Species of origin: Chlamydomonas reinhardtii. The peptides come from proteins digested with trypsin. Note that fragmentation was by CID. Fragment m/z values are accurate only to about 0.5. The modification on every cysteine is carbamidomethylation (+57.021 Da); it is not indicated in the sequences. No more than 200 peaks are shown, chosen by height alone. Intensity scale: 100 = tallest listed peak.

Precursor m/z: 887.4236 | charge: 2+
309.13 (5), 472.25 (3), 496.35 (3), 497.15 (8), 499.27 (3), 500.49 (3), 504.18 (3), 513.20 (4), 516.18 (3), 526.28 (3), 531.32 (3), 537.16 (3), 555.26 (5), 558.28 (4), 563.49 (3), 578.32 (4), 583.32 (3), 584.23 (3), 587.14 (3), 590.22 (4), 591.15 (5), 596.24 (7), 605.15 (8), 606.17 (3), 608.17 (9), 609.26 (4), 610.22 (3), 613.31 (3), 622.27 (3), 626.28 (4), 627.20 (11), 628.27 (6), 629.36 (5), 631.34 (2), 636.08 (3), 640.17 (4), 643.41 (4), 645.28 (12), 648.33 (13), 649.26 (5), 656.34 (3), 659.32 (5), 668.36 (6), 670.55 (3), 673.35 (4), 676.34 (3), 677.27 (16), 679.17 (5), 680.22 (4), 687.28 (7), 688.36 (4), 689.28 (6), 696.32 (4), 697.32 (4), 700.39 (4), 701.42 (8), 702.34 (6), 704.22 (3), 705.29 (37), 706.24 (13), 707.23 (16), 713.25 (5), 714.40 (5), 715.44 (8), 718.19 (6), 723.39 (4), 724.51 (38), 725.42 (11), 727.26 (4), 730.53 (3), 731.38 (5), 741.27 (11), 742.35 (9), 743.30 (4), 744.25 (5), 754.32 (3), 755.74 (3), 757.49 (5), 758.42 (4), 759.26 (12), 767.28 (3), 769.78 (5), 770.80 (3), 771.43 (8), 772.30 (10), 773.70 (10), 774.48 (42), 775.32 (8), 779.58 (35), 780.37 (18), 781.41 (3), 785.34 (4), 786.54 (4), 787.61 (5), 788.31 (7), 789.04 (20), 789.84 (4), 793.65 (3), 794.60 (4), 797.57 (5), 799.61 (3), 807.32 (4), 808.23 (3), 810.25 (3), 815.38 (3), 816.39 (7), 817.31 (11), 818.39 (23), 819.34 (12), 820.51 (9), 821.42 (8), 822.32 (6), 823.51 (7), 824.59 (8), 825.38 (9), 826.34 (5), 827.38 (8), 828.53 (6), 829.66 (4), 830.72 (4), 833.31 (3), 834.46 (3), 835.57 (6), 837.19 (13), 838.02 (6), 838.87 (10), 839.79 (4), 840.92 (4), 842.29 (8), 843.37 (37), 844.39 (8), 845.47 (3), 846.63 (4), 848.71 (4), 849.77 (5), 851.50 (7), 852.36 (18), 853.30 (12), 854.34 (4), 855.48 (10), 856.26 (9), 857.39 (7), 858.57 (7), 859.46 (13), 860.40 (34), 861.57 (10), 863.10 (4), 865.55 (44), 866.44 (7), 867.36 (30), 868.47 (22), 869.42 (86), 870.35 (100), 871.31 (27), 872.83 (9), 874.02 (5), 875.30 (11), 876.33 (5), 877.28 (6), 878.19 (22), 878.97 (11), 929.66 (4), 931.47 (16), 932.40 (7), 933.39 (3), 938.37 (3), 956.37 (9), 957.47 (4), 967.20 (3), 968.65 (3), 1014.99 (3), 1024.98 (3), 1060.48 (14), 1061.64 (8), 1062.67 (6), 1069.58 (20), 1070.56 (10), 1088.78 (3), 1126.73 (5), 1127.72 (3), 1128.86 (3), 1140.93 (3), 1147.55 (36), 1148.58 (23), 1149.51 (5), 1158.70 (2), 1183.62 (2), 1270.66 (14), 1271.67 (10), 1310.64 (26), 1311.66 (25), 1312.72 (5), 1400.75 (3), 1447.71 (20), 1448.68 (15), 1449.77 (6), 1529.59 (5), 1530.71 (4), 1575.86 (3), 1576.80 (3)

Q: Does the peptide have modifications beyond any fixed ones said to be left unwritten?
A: Modifications to report: none.

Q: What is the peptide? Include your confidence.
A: TPQHYSELLGGSEEAR
Confidence: secure

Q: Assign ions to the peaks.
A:
- y4, 504.18
- y6, 648.33
- y7, 705.29
- y8, 818.39
- y9, 931.47
- y10, 1060.48
- y11, 1147.55
- y12, 1310.64
- y13, 1447.71
- y13^2+, 724.51
- y15^2+, 837.19
- b5, 627.20
- b6, 714.40
- b7, 843.37
- b8, 956.37
- b9, 1069.58
- b11, 1183.62
- b12, 1270.66
- y7-H2O, 687.28
- y14-H2O^2+, 779.58
- b3-H2O, 309.13
- b6-H2O, 696.32
- b7-H2O, 825.38
- a7, 815.38
- b5 M+1, 628.27
- y6 M+1, 649.26
- y7 M+1, 706.24
- y8 M+1, 819.34
- b7 M+1, 844.39
- y9 M+1, 932.40
- b8 M+1, 957.47
- y10 M+1, 1061.64
- b9 M+1, 1070.56
- y11 M+1, 1148.58
- b12 M+1, 1271.67
- y12 M+1, 1311.66
- y13 M+1, 1448.68

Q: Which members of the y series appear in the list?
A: y4, y6, y7, y8, y9, y10, y11, y12, y13 and y15.

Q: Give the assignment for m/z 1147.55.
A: The peak at m/z 1147.55 is assigned to y11, which represents the last 11 residues (SELLGGSEEAR), charge 1+.

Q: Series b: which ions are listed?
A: b5, b6, b7, b8, b9, b11 and b12.